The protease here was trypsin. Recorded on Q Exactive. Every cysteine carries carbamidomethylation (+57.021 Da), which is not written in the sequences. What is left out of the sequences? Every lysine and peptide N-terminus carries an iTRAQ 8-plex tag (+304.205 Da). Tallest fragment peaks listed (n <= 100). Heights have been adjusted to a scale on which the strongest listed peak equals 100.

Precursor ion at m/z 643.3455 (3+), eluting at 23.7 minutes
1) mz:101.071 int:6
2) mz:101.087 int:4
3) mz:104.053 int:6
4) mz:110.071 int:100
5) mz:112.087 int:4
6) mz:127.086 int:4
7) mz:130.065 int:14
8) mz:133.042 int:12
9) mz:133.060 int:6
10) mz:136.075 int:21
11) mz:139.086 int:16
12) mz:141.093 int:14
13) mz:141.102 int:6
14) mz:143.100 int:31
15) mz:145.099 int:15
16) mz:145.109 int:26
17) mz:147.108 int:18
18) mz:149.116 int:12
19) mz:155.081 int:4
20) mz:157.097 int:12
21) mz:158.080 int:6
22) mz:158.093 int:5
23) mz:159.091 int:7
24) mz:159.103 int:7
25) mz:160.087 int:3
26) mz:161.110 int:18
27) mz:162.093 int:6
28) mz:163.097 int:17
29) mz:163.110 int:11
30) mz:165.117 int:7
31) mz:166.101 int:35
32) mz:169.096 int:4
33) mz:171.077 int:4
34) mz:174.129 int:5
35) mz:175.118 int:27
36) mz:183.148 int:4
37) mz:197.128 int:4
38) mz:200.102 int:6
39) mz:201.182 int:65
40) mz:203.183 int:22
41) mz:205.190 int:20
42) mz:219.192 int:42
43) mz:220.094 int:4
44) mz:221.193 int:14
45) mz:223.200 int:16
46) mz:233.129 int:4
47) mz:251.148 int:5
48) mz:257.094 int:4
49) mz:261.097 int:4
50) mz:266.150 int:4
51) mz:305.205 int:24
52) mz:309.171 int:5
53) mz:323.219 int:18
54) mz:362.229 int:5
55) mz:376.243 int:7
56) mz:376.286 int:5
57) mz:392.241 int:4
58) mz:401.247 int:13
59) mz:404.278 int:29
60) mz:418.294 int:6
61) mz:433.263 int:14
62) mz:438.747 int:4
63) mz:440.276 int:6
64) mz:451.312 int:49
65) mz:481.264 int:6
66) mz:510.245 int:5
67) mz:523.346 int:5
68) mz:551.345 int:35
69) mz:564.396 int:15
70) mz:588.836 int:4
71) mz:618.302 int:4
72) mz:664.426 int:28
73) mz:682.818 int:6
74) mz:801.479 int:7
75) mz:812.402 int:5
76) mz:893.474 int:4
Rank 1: VFLHCCNEIK
Match confidence: 99%
Theoretical neutral mass: 1927.0269 Da
Share of listed intensity explained: 31%
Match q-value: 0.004
Taxon: Ctenopharyngodon idella
Assigned peaks:
| m/z | ion |
|---|---|
| 110.07 | H immonium |
| 133.04 | C(cam) immonium |
| 376.29 | a1 |
| 392.24 | b4-18^2 |
| 401.25 | b4^2 |
| 404.28 | b1 |
| 451.31 | y1 |
| 481.26 | b5^2 |
| 523.35 | a2 |
| 551.35 | b2 |
| 564.40 | y2 |
| 618.30 | b7^2 |
| 664.43 | b3 |
| 682.82 | b8^2 |
| 801.48 | b4 |